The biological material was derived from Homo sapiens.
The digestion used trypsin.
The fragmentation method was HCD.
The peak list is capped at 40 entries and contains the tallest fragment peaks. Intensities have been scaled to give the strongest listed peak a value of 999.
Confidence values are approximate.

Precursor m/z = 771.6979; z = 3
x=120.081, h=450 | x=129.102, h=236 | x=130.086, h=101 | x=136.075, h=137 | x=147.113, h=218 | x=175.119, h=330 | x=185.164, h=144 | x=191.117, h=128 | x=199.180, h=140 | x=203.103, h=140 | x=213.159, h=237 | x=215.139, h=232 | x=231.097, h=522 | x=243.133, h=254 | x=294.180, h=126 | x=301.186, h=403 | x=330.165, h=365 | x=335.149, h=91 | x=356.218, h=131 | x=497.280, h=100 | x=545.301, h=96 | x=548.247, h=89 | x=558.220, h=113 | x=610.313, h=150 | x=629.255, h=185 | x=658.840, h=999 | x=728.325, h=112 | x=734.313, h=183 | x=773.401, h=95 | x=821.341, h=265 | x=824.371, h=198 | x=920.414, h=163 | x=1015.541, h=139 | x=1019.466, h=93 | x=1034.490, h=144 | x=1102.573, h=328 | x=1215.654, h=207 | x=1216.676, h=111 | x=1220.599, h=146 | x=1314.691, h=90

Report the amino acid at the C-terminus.
Lysine (K).

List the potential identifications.
1. ELLFYPPSM[+15.9949]EAVVSGESC[+57.0215]PGK, 0.99

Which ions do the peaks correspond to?
120.081 imm(F); 129.102 y1-H2O; 130.086 y1-NH3; 136.075 imm(Y); 147.113 y1; 215.139 a2; 243.133 b2; 301.186 y3; 356.218 b3; 548.247 y5; 558.220 internal-PPSM[+15.9949]E; 629.255 internal-PPSM[+15.9949]EA; 734.313 y7; 821.341 y8; 824.371 y16^2; 920.414 y9

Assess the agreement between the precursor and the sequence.
The error is +0.6 ppm, given a calculated m/z of 771.6974.

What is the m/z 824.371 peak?
Ion: y16^2. m/z: 824.371. Corresponds to the last 16 residues (PPSMEAVVSGESCPGK), charge 2+.

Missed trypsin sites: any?
None present.